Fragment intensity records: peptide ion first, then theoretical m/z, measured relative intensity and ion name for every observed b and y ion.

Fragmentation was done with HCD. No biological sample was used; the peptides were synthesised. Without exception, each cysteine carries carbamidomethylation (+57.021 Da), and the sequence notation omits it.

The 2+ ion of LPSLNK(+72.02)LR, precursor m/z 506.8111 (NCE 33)
mz = 175.119; intensity = 8; ion = y1
mz = 211.144; intensity = 7; ion = b2
mz = 288.203; intensity = 6; ion = y2
mz = 298.176; intensity = 6; ion = b3
mz = 301.685; intensity = 1; ion = y4++
mz = 358.227; intensity = 1; ion = y5++
mz = 401.743; intensity = 1; ion = y6++
mz = 411.260; intensity = 1; ion = b4
mz = 450.269; intensity = 92; ion = y7++
mz = 488.319; intensity = 7; ion = y3
mz = 525.303; intensity = 1; ion = b5
mz = 602.362; intensity = 31; ion = y4
mz = 715.446; intensity = 30; ion = y5
mz = 725.419; intensity = 2; ion = b6
mz = 802.478; intensity = 100; ion = y6
mz = 899.531; intensity = 36; ion = y7

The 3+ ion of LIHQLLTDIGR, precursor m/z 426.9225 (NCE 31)
mz = 175.119; intensity = 16; ion = y1
mz = 227.175; intensity = 6; ion = b2
mz = 230.629; intensity = 2; ion = y4++
mz = 232.140; intensity = 33; ion = y2
mz = 246.650; intensity = 4; ion = b4++
mz = 345.224; intensity = 82; ion = y3
mz = 359.734; intensity = 1; ion = b6++
mz = 364.234; intensity = 17; ion = b3
mz = 410.258; intensity = 3; ion = b7++
mz = 460.251; intensity = 61; ion = y4
mz = 492.293; intensity = 42; ion = b4
mz = 524.313; intensity = 1; ion = b9++
mz = 526.796; intensity = 5; ion = y9++
mz = 561.299; intensity = 100; ion = y5
mz = 605.377; intensity = 58; ion = b5
mz = 674.383; intensity = 11; ion = y6
mz = 718.461; intensity = 10; ion = b6
mz = 787.467; intensity = 2; ion = y7
mz = 819.509; intensity = 1; ion = b7
mz = 915.526; intensity = 2; ion = y8
mz = 934.536; intensity = 3; ion = b8

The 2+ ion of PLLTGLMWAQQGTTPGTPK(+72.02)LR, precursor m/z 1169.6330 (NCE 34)
mz = 175.119; intensity = 51; ion = y1
mz = 211.144; intensity = 83; ion = b2
mz = 288.203; intensity = 11; ion = y2
mz = 324.228; intensity = 26; ion = b3
mz = 425.276; intensity = 16; ion = b4
mz = 482.297; intensity = 35; ion = b5
mz = 585.372; intensity = 53; ion = y4
mz = 595.381; intensity = 30; ion = b6
mz = 726.422; intensity = 13; ion = b7
mz = 840.494; intensity = 100; ion = y7
mz = 912.501; intensity = 10; ion = b8
mz = 941.541; intensity = 28; ion = y8
mz = 1042.589; intensity = 12; ion = y9
mz = 1099.611; intensity = 55; ion = y10
mz = 1227.669; intensity = 39; ion = y11
mz = 1355.728; intensity = 44; ion = y12
mz = 1426.765; intensity = 69; ion = y13
mz = 1612.844; intensity = 54; ion = y14
mz = 1743.885; intensity = 30; ion = y15

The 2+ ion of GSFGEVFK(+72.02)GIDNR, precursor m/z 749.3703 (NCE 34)
mz = 145.061; intensity = 2; ion = b2
mz = 175.119; intensity = 17; ion = y1
mz = 289.162; intensity = 67; ion = y2
mz = 292.129; intensity = 6; ion = b3
mz = 349.151; intensity = 6; ion = b4
mz = 387.709; intensity = 2; ion = y6++
mz = 404.189; intensity = 16; ion = y3
mz = 461.243; intensity = 3; ion = y7++
mz = 478.193; intensity = 5; ion = b5
mz = 517.273; intensity = 7; ion = y4
mz = 574.294; intensity = 71; ion = y5
mz = 575.299; intensity = 12; ion = y9++
mz = 577.262; intensity = 3; ion = b6
mz = 774.410; intensity = 47; ion = y6
mz = 921.479; intensity = 100; ion = y7
mz = 1020.547; intensity = 58; ion = y8
mz = 1149.590; intensity = 17; ion = y9
mz = 1206.611; intensity = 36; ion = y10
mz = 1353.680; intensity = 3; ion = y11

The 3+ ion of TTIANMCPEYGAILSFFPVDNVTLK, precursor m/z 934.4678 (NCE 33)
mz = 147.113; intensity = 10; ion = y1
mz = 203.103; intensity = 9; ion = b2
mz = 260.197; intensity = 4; ion = y2
mz = 316.187; intensity = 6; ion = b3
mz = 361.245; intensity = 11; ion = y3
mz = 387.224; intensity = 3; ion = b4
mz = 443.256; intensity = 19; ion = y8++
mz = 460.313; intensity = 5; ion = y4
mz = 501.267; intensity = 5; ion = b5
mz = 516.790; intensity = 4; ion = y9++
mz = 574.356; intensity = 17; ion = y5
mz = 632.307; intensity = 12; ion = b6
mz = 689.383; intensity = 15; ion = y6
mz = 788.451; intensity = 7; ion = y7
mz = 792.338; intensity = 14; ion = b7
mz = 885.504; intensity = 100; ion = y8
mz = 1018.433; intensity = 10; ion = b9
mz = 1032.572; intensity = 48; ion = y9
mz = 1179.641; intensity = 26; ion = y10
mz = 1238.518; intensity = 7; ion = b11
mz = 1266.673; intensity = 38; ion = y11
mz = 1309.555; intensity = 26; ion = b12
mz = 1379.757; intensity = 13; ion = y12
mz = 1422.639; intensity = 10; ion = b13

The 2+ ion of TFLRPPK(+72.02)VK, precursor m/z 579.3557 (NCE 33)
mz = 147.113; intensity = 100; ion = y1
mz = 246.181; intensity = 34; ion = y2
mz = 249.123; intensity = 66; ion = b2
mz = 308.184; intensity = 5; ion = b5++
mz = 455.298; intensity = 6; ion = y7++
mz = 456.769; intensity = 34; ion = b7++
mz = 506.303; intensity = 8; ion = b8++
mz = 518.309; intensity = 65; ion = b4
mz = 528.832; intensity = 27; ion = y8++
mz = 543.350; intensity = 5; ion = y4
mz = 640.403; intensity = 80; ion = y5
mz = 796.504; intensity = 27; ion = y6
mz = 909.588; intensity = 72; ion = y7
mz = 912.530; intensity = 82; ion = b7
mz = 1011.599; intensity = 64; ion = b8
mz = 1056.656; intensity = 10; ion = y8

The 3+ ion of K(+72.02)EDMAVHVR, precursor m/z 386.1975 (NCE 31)
mz = 175.119; intensity = 74; ion = y1
mz = 206.127; intensity = 58; ion = y3++
mz = 255.661; intensity = 15; ion = y4++
mz = 274.187; intensity = 76; ion = y2
mz = 291.180; intensity = 17; ion = y5++
mz = 324.139; intensity = 3; ion = b5++
mz = 330.166; intensity = 11; ion = b2
mz = 356.700; intensity = 22; ion = y6++
mz = 411.246; intensity = 100; ion = y3
mz = 414.213; intensity = 20; ion = y7++
mz = 442.203; intensity = 2; ion = b7++
mz = 445.193; intensity = 28; ion = b3
mz = 478.735; intensity = 13; ion = y8++
mz = 510.315; intensity = 42; ion = y4
mz = 576.233; intensity = 10; ion = b4
mz = 581.352; intensity = 40; ion = y5
mz = 647.271; intensity = 11; ion = b5
mz = 712.392; intensity = 7; ion = y6
mz = 746.339; intensity = 2; ion = b6
mz = 827.419; intensity = 2; ion = y7

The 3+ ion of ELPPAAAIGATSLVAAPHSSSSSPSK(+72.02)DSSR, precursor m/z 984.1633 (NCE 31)
mz = 175.119; intensity = 16; ion = y1
mz = 243.134; intensity = 50; ion = b2
mz = 340.187; intensity = 7; ion = b3
mz = 349.183; intensity = 36; ion = y3
mz = 464.210; intensity = 20; ion = y4
mz = 468.225; intensity = 4; ion = y8++
mz = 508.277; intensity = 3; ion = b5
mz = 579.314; intensity = 7; ion = b6
mz = 642.289; intensity = 7; ion = y12++
mz = 650.351; intensity = 36; ion = b7
mz = 710.819; intensity = 6; ion = y13++
mz = 751.358; intensity = 29; ion = y6
mz = 759.345; intensity = 89; ion = y14++
mz = 763.435; intensity = 14; ion = b8
mz = 794.864; intensity = 26; ion = y15++
mz = 830.382; intensity = 11; ion = y16++
mz = 848.411; intensity = 48; ion = y7
mz = 879.916; intensity = 8; ion = y17++
mz = 935.443; intensity = 29; ion = y8
mz = 936.458; intensity = 11; ion = y18++
mz = 979.974; intensity = 18; ion = y19++
mz = 1022.475; intensity = 22; ion = y9
mz = 1030.498; intensity = 18; ion = y20++
mz = 1066.017; intensity = 14; ion = y21++
mz = 1079.573; intensity = 1; ion = b12
mz = 1094.527; intensity = 52; ion = y22++
mz = 1109.507; intensity = 33; ion = y10
mz = 1144.082; intensity = 5; ion = b25++
mz = 1151.069; intensity = 35; ion = y23++
mz = 1186.588; intensity = 21; ion = y24++
mz = 1192.657; intensity = 17; ion = b13
mz = 1196.539; intensity = 23; ion = y11
mz = 1257.625; intensity = 18; ion = y26++
mz = 1283.571; intensity = 48; ion = y12
mz = 1306.151; intensity = 19; ion = y27++
mz = 1354.678; intensity = 11; ion = y28++
mz = 1420.630; intensity = 19; ion = y13
mz = 1433.800; intensity = 1; ion = b16
mz = 1517.683; intensity = 100; ion = y14
mz = 1588.720; intensity = 10; ion = y15
mz = 1659.757; intensity = 3; ion = y16
mz = 1758.825; intensity = 3; ion = y17

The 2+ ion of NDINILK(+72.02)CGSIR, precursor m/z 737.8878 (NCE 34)
mz = 175.119; intensity = 92; ion = y1
mz = 230.077; intensity = 100; ion = b2
mz = 288.203; intensity = 18; ion = y2
mz = 343.161; intensity = 63; ion = b3
mz = 432.257; intensity = 28; ion = y4
mz = 457.204; intensity = 24; ion = b4
mz = 570.288; intensity = 20; ion = b5

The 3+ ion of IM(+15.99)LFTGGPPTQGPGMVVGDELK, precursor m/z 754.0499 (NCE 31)
mz = 147.113; intensity = 100; ion = y1
mz = 260.197; intensity = 18; ion = y2
mz = 261.127; intensity = 50; ion = b2
mz = 281.148; intensity = 2; ion = y5++
mz = 374.211; intensity = 14; ion = b3
mz = 389.239; intensity = 7; ion = y3
mz = 504.266; intensity = 1; ion = y4
mz = 521.279; intensity = 9; ion = b4
mz = 522.773; intensity = 20; ion = y10++
mz = 561.288; intensity = 37; ion = y5
mz = 615.313; intensity = 6; ion = y12++
mz = 622.327; intensity = 4; ion = b5
mz = 660.356; intensity = 71; ion = y6
mz = 736.370; intensity = 52; ion = b7
mz = 759.425; intensity = 31; ion = y7
mz = 762.890; intensity = 15; ion = y15++
mz = 930.475; intensity = 16; ion = b9
mz = 947.487; intensity = 10; ion = y9
mz = 1031.523; intensity = 5; ion = b10
mz = 1044.539; intensity = 26; ion = y10
mz = 1101.561; intensity = 12; ion = y11
mz = 1229.620; intensity = 5; ion = y12
mz = 1313.656; intensity = 2; ion = b13
mz = 1330.667; intensity = 3; ion = y13
mz = 1427.720; intensity = 7; ion = y14
mz = 1524.773; intensity = 2; ion = y15

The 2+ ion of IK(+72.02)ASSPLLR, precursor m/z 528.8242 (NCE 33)
mz = 175.119; intensity = 23; ion = y1
mz = 288.203; intensity = 3; ion = y2
mz = 314.207; intensity = 21; ion = b2
mz = 385.245; intensity = 8; ion = b3
mz = 401.287; intensity = 2; ion = y3
mz = 472.277; intensity = 8; ion = b4
mz = 472.282; intensity = 8; ion = y8++
mz = 498.340; intensity = 8; ion = y4
mz = 585.372; intensity = 5; ion = y5
mz = 672.404; intensity = 33; ion = y6
mz = 743.441; intensity = 100; ion = y7
mz = 943.557; intensity = 19; ion = y8

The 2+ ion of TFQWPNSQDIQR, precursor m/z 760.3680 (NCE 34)
mz = 175.119; intensity = 16; ion = y1
mz = 249.123; intensity = 17; ion = b2
mz = 303.178; intensity = 3; ion = y2
mz = 377.182; intensity = 17; ion = b3
mz = 416.262; intensity = 9; ion = y3
mz = 479.241; intensity = 7; ion = y8++
mz = 531.289; intensity = 3; ion = y4
mz = 563.261; intensity = 4; ion = b4
mz = 572.281; intensity = 2; ion = y9++
mz = 659.347; intensity = 3; ion = y5
mz = 746.379; intensity = 6; ion = y6
mz = 860.422; intensity = 9; ion = y7
mz = 957.475; intensity = 100; ion = y8
mz = 1143.554; intensity = 23; ion = y9
mz = 1271.613; intensity = 4; ion = y10

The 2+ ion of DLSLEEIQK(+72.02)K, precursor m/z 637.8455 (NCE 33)
mz = 147.113; intensity = 12; ion = y1
mz = 229.118; intensity = 59; ion = b2
mz = 316.150; intensity = 36; ion = b3
mz = 347.229; intensity = 53; ion = y2
mz = 423.732; intensity = 2; ion = y6++
mz = 429.234; intensity = 2; ion = b4
mz = 475.287; intensity = 31; ion = y3
mz = 480.274; intensity = 1; ion = y7++
mz = 558.277; intensity = 3; ion = b5
mz = 588.372; intensity = 37; ion = y4
mz = 687.320; intensity = 3; ion = b6
mz = 717.414; intensity = 53; ion = y5
mz = 846.457; intensity = 100; ion = y6
mz = 959.541; intensity = 41; ion = y7
mz = 1046.573; intensity = 78; ion = y8